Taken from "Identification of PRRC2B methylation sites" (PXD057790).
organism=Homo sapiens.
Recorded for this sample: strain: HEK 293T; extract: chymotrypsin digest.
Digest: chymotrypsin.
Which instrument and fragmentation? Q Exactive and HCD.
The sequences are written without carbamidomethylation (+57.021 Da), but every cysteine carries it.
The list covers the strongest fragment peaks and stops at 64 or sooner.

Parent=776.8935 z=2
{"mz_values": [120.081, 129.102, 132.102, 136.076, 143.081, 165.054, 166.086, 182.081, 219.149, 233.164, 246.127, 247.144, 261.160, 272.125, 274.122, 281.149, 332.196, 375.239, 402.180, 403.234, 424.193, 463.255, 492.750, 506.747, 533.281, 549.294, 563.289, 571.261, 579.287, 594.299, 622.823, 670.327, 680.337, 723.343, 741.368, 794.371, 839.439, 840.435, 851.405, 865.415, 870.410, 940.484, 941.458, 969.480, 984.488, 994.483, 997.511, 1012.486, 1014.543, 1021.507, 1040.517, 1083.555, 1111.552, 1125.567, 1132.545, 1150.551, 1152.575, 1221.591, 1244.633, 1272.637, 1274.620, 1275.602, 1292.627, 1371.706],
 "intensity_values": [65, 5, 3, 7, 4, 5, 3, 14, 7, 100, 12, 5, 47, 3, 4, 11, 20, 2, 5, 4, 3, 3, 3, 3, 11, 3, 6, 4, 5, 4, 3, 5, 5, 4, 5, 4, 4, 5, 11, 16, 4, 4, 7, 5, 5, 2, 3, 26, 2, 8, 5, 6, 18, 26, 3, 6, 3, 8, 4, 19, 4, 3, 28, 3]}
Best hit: FIAAEGIHTGQFVY
ID confidence: very strong
Modifications: none
Formula: C74H105N17O20
Share of listed intensity explained: 67%
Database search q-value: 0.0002
Protein: Large ribosomal subunit protein uL2 (RPL8, P62917)
Residues: 76-89
Taxon: Homo sapiens
Observed mass: 1551.772 Da
Labelled peaks: {"120.081": "immonium F", "136.076": "immonium Y", "143.081": "internal-AA", "182.081": "y1", "219.149": "internal-FV-CO", "233.164": "a2", "247.144": "internal-FV", "261.160": "b2", "272.125": "internal-AAE", "281.149": "y2", "332.196": "b3", "375.239": "a4", "403.234": "b4", "424.193": "internal-HTGQ", "563.289": "b11^2", "839.439": "b8", "851.405": "y7", "940.484": "b9", "997.511": "b10", "1021.507": "y9", "1125.567": "b11", "1132.545": "y10-H2O", "1150.551": "y10", "1221.591": "y11", "1272.637": "b12", "1274.620": "y12-H2O", "1275.602": "y12-NH3", "1292.627": "y12", "1371.706": "b13"}